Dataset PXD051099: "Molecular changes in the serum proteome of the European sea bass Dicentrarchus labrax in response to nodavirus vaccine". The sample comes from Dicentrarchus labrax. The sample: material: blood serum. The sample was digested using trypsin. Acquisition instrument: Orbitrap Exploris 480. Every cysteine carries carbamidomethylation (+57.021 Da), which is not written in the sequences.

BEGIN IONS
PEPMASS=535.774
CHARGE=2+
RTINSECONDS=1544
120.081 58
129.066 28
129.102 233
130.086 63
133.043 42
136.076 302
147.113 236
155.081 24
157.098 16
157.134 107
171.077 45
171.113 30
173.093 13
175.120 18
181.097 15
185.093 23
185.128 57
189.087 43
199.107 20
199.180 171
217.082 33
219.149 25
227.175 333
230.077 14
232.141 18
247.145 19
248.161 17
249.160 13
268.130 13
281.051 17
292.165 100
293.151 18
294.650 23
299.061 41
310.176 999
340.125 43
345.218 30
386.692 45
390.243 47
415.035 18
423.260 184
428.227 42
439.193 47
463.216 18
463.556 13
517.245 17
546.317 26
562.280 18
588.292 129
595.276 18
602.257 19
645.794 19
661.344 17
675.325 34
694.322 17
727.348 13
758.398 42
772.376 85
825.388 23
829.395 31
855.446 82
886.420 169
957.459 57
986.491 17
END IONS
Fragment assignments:
m/z 886.420: y9
m/z 588.292: y5
m/z 157.134: a2
m/z 772.376: y7
m/z 957.459: y10
m/z 185.128: b2
m/z 386.692: y7^2+
m/z 133.043: immonium C(cam)
m/z 675.325: y6
m/z 829.395: y8
m/z 294.650: y5^2+
m/z 175.120: y1
m/z 232.141: y2
Putative IDs:
1. LAGGPSPCVGR | secure
Modified residues: only the fixed ones
Theoretical neutral mass: 1069.5339 Da
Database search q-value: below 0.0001
Protein: Soluble scavenger receptor cysteine-rich domain-containing protein SSC5D (LOC127367859, A0A8C4EB76)
Organism: Dicentrarchus labrax
Observed mass: 1069.533 Da
Probably mixed in: TDPTSSCPPDGRWK, charge 3, m/z 535.24; its peaks: y1 147.113, b2 217.082, y4 546.317, y5 661.344, y6 758.398, y7 855.446